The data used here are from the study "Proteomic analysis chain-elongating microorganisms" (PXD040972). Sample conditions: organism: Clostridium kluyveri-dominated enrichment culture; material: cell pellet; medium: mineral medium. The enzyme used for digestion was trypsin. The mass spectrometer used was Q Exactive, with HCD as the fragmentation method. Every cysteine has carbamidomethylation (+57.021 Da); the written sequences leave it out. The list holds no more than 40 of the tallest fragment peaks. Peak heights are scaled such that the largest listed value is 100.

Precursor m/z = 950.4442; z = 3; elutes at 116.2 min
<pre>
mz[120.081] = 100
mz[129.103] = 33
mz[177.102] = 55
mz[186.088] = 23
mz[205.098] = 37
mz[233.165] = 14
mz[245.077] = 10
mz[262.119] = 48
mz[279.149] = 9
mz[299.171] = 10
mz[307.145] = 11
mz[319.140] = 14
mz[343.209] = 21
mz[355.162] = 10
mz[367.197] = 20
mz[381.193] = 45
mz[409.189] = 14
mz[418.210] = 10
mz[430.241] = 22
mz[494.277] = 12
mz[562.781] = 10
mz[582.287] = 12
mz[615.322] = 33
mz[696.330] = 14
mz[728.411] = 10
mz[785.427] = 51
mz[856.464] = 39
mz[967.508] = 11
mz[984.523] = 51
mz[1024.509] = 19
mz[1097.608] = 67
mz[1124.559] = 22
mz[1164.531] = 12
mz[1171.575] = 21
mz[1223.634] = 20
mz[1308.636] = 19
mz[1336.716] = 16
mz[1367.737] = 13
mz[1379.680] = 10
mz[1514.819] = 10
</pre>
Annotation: 367.20 = y_3 | 582.29 = y_5 | 696.33 = y_6 | 1024.51 = y_9 | 1171.58 = y_10 | 1308.64 = y_11 | 1379.68 = y_12 | 1164.53 = y_21(2+) | 205.10 = b_2 | 262.12 = b_3 | 409.19 = b_4 | 129.10 = y_1-H2O | 177.10 = a_2 | 381.19 = a_4 | 120.08 = imm(F)
Sequence: GFGFITGEDGNDIFAHFSQINSQGYK
Certainty: 90%
Precursor mass error: +0.5 ppm
Matched intensity: 47%
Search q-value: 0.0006
Observed mass: 2848.311 Da
Likely also present: ANVKPEQIDEVIFGNVIQAGLGQSPAR, 3+, precursor 950.84. Ions: 186.09 = b_2 | 343.21 = y_3 | 430.24 = y_4 | 615.32 = y_6 | 785.43 = y_8 | 856.46 = y_9 | 984.52 = y_10 | 1097.61 = y_11 | 1124.56 = b_10 | 1223.63 = b_11 | 1336.72 = b_12 | 1367.74 = y_14